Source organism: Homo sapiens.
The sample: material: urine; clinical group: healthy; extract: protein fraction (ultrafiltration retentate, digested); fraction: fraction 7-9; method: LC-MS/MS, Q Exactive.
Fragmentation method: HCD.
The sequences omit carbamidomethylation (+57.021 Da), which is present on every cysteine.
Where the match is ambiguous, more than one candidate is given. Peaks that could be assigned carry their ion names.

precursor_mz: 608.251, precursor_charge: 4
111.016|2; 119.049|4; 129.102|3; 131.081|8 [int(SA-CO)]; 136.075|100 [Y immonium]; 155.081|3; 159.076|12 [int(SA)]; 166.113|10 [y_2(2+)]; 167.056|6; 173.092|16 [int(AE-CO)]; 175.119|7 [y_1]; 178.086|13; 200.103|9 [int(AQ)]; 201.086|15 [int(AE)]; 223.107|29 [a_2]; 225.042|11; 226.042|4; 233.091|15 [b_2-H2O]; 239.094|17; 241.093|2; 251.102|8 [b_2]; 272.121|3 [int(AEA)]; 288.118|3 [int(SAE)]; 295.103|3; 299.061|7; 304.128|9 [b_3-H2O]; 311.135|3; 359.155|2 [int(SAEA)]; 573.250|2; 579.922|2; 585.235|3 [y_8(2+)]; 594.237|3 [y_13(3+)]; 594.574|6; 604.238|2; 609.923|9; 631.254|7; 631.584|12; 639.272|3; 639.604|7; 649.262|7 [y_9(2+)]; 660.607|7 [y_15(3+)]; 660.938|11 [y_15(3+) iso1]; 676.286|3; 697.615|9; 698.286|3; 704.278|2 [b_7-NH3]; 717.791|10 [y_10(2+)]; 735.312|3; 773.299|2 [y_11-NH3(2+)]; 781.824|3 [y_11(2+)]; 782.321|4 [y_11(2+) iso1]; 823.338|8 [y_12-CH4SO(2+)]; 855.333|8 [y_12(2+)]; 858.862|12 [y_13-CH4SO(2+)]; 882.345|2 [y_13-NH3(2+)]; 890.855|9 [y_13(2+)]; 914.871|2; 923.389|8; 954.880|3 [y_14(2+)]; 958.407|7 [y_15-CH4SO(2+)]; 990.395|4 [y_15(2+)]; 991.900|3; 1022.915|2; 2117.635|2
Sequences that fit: {"YSAEAQAM(+15.99)QHQCTCCQERR": "high"}
Mods: oxidation on M8
Molecular formula: C93H148N34O35S4
Species: Homo sapiens